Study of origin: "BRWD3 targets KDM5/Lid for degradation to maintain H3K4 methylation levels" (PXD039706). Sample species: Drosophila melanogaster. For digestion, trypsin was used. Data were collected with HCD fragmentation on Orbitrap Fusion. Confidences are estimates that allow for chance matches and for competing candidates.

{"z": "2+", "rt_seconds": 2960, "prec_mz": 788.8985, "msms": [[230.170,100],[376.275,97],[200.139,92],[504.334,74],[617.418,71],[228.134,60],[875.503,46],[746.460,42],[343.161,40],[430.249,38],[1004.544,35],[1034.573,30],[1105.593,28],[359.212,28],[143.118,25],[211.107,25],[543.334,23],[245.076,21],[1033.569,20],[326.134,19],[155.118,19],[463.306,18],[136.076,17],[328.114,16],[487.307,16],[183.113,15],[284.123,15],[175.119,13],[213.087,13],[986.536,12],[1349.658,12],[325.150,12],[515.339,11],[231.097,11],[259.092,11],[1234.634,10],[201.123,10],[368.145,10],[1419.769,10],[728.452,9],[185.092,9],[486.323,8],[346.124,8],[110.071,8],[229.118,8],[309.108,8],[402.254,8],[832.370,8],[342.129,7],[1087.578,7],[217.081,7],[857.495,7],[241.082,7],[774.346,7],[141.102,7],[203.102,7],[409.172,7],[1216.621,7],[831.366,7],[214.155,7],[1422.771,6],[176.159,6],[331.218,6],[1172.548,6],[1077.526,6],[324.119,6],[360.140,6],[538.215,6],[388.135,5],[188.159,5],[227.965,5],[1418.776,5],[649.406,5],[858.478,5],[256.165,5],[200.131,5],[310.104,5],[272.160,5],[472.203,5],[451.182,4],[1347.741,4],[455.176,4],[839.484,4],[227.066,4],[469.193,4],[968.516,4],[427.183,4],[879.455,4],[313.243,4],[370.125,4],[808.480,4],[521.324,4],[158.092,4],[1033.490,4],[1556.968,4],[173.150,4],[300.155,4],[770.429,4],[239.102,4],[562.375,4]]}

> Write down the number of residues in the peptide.
Residue count: 11.

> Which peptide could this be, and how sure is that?
NLDETEEELQK(tmt)
Estimated probability: 0.99
Competing matches: none

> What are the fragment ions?
- 200.139: a2
- 201.123: int. LD-CO
- 203.102: int. ET-CO
- 211.107: b2-NH3
- 213.087: int. ET-H2O
- 217.081: int. DE-CO
- 227.066: int. DE-H2O
- 228.134: b2
- 229.118: int. LD
- 230.170: tag ion
- 231.097: int. ET
- 241.082: int. EE-H2O
- 245.076: int. DE
- 259.092: int. EE
- 325.150: b3-H2O
- 326.134: b3-NH3
- 328.114: int. DET-H2O
- 342.129: int. ETE-H2O
- 343.161: b3
- 346.124: int. DET
- 360.140: int. ETE
- 370.125: int. EEE-H2O
- 376.275: y1
- 388.135: int. EEE
- 455.176: b4-NH3
- 472.203: b4
- 486.323: y2-H2O
- 487.307: y2-NH3
- 504.334: y2
- 617.418: y3
- 728.452: y4-H2O
- 746.460: y4
- 857.495: y5-H2O
- 858.478: y5-NH3
- 875.503: y5
- 986.536: y6-H2O
- 1004.544: y6
- 1087.578: y7-H2O
- 1105.593: y7
- 1216.621: y8-H2O
- 1234.634: y8
- 1349.658: y9

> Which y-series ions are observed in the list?
y1, y2, y3, y4, y5, y6, y7, y8 and y9.

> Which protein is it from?
Myosin heavy chain, non-muscle (zip, Q99323), residues 1969 to 1979 (other genes whose proteins hold it: 1).